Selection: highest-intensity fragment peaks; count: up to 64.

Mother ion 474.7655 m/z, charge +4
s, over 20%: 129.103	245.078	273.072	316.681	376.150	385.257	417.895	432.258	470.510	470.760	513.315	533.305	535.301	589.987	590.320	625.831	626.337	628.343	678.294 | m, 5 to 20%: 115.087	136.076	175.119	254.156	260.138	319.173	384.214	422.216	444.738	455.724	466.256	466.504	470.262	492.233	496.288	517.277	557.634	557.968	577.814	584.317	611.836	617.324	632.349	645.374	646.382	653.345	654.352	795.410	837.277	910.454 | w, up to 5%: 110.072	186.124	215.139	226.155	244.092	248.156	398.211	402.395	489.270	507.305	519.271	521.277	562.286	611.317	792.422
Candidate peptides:
#1 KPSFGKPLEEHLTISGR 99%
Share of listed intensity explained: 47%
Precursor neutral mass: 1895.033 Da
Residues whose order the peaks leave open: S3-G5, L8-H11, S15-G16
Peaks accounted for: 175.119 -> y1, 319.173 -> y3, 432.258 -> y4, 533.305 -> y5, 646.382 -> y6, 577.814 -> y10++, 626.337 -> y11++, 417.895 -> y11+++, 557.634 -> y15+++, 589.987 -> y16+++, 226.155 -> b2, 517.277 -> b5, 645.374 -> b6, 625.831 -> b11++, 628.343 -> b6-NH3, 617.324 -> b11-NH3++, 470.262 -> p-H2O++++, 470.510 -> p-NH3++++, 110.072 -> imm. H, 470.760 -> p-NH3++++ iso1, 590.320 -> y16+++ iso1

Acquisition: The specimen is from Homo sapiens. Ions fragmented via HCD.